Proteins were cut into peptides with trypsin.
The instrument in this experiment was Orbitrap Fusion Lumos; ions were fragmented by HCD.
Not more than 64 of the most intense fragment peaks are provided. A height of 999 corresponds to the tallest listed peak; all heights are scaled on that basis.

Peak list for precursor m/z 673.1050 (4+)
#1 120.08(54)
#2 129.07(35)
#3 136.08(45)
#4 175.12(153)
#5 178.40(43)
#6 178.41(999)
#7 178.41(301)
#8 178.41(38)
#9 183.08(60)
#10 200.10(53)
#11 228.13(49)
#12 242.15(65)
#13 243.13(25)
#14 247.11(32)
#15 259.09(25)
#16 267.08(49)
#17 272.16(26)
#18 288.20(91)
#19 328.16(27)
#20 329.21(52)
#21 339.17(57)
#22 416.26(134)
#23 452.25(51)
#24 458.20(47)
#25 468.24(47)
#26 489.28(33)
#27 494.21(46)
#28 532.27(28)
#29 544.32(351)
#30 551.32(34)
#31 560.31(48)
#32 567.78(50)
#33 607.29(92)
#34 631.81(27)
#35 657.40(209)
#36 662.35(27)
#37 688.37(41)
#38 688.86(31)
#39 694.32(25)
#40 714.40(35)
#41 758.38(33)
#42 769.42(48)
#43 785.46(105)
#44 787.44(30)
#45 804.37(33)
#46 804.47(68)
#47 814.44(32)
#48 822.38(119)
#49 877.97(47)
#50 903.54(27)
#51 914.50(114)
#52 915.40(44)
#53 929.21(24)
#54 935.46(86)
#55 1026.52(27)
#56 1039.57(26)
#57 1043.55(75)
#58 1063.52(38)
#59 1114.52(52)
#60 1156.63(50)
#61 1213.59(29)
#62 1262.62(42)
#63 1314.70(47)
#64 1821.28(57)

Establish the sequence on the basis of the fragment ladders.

The precursor ion at m/z 673.1050 carries charge 4+, so its neutral mass is 2688.391 Da.

y ions in order from the C-terminus, measured from water plus a proton (19.018):
y1 175.12: +156.10 = R
y2 288.20: +113.08 = L/I
y3 416.26: +128.06 = Q
y4 544.32: +128.06 = Q
y5 657.40: +113.08 = L/I
y6 785.46: +128.06 = Q
y7 914.50: +129.04 = E
y8 1043.55: +129.05 = E
y9 1156.63: +113.08 = L/I
y11 1314.70: +158.07 = possibly A + S, or G + T (order not shown)
Difference between MH+ and the last y ion: 1374.70 = residues not identified by this step

Reading the b ions from the N-terminus, with a proton (1.007) as the start:
b 267.08: +266.07 = residues not identified by this step
b 494.21: +227.13 = possibly A + R, or L/I + N, or Q + V (order not shown)
b 607.29: +113.08 = L/I
b 694.32: +87.03 = S
b 822.38: +128.06 = Q
b 935.46: +113.08 = L/I
b 1063.52: +128.06 = Q
b 1262.62: +199.10 = possibly A + Q (order not shown)

b 1262.62 plus y 1314.70 differs from the neutral mass plus two protons by 113.09 = L/I

From these steps alone: <gap 266.07><gap 227.13>LSQLQ<gap 199.10>L<gap 158.07>LEEQLQQLR. Any L could be I.

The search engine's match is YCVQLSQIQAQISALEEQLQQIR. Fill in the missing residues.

YC accounts for the 266.07 gap (calc. 266.073).
VQ accounts for the 227.13 gap (calc. 227.127).
AQ accounts for the 199.10 gap (calc. 199.096).
SA accounts for the 158.07 gap (calc. 158.069).
Its calculated mass is 2688.390 Da, and the precursor gives 2688.391.

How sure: confident, 99%
Peaks accounted for:
y_4	544.32
y_5	657.40
y_1	175.12
y_3	416.26
b_7	822.38
y_7	914.50
y_6	785.46
b_5	607.29
y_2	288.20
b_8	935.46
y_8	1043.55
int(QL)	242.15
int(QA)	200.10
y_5^2	329.21
y_9	1156.63
b_2	267.08
int(VQ)	228.13
y_13-H2O^2	769.42
y_11	1314.70
y_15^2	877.97
b_4	494.21
Imm-Y	136.08
b_11	1262.62
b_9	1063.52
y_12^2	714.40
b_7-H2O	804.37
int(QAQ)	328.16
y_8-NH3	1026.52
int(ISA)	272.16
b_6	694.32
int(EE)	259.09
int(LE)	243.13